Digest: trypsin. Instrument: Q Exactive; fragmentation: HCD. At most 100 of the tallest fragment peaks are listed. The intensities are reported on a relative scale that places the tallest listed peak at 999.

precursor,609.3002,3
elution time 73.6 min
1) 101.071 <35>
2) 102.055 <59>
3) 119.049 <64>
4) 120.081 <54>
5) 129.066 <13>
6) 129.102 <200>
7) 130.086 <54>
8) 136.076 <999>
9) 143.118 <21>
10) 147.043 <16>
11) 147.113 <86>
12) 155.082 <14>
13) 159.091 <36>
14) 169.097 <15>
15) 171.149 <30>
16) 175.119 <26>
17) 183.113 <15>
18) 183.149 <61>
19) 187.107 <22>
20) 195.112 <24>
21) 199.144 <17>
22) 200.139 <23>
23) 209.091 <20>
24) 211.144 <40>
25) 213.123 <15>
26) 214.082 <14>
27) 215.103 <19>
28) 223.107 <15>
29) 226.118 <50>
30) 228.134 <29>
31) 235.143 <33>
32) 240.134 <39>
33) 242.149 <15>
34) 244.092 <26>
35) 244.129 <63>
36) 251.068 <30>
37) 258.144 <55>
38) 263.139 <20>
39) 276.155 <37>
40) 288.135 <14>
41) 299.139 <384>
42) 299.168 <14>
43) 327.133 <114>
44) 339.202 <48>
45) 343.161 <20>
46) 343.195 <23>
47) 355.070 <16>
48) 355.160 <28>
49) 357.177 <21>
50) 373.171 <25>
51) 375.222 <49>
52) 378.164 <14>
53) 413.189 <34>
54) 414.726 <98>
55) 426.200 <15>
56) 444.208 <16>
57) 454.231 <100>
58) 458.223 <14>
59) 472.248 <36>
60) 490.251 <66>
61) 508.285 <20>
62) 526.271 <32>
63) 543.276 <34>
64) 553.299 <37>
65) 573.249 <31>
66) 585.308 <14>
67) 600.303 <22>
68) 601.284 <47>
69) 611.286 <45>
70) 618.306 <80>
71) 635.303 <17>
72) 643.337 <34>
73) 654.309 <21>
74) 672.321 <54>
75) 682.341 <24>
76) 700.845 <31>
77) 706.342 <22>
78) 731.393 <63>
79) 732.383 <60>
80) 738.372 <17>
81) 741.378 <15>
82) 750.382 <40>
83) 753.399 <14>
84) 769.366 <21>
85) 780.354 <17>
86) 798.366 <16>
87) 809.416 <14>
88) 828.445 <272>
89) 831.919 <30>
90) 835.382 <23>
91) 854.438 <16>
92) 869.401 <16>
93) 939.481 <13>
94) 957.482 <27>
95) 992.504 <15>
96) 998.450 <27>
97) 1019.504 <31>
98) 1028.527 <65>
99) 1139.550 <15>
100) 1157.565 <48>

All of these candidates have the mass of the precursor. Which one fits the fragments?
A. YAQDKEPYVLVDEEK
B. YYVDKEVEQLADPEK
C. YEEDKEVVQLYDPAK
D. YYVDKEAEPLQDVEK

Best fit: D
b and y ions that find a matching peak: 4 for A, 12 for B, 2 for C and 20 for D.

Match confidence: confident
Explained peaks: 136.076 [immonium Y]; 299.139 [a2]; 828.445 [y7]; 129.102 [y1-H2O]; 327.133 [b2]; 454.231 [int. PLQD]; 414.726 [y7^2]; 147.113 [y1]; 618.306 [y5]; 490.251 [y4]; 1028.527 [y9]; 244.129 [int. DK]; 731.393 [y6]; 183.149 [int. PL-CO]; 102.055 [immonium E]; 258.144 [y2-H2O]; 130.086 [y1-NH3]; 375.222 [y3]; 1157.565 [y10]; 339.202 [int. PLQ]; 601.284 [y5-NH3]; 211.144 [int. PL]; 750.382 [y13^2]; 276.155 [y2]; 553.299 [int. PLQDV]; 101.071 [immonium Q]; 643.337 [y11^2]; 235.143 [int. YV-CO]; 700.845 [y12^2]; 831.919 [y14^2]; 355.160 [int. DKE-H2O]; 998.450 [b8]; 957.482 [y8]; 244.092 [int. QD]; 373.171 [int. DKE]; 682.341 [int. PLQDVE]; 343.195 [int. VDK]; 600.303 [y5-H2O]; 187.107 [int. VD-CO]; 357.177 [int. LQD]; 343.161 [int. QDV]; 263.139 [int. YV]; 215.103 [int. VD]; 780.354 [b6-H2O]; 869.401 [b7]; 798.366 [b6]; 444.208 [int. DKEA]; 741.378 [y13-H2O^2]; 426.200 [b3]; 242.149 [int. LQ]; 1139.550 [y10-H2O]; 458.223 [int. KEAE]; 378.164 [int. YVD]; 939.481 [y8-H2O]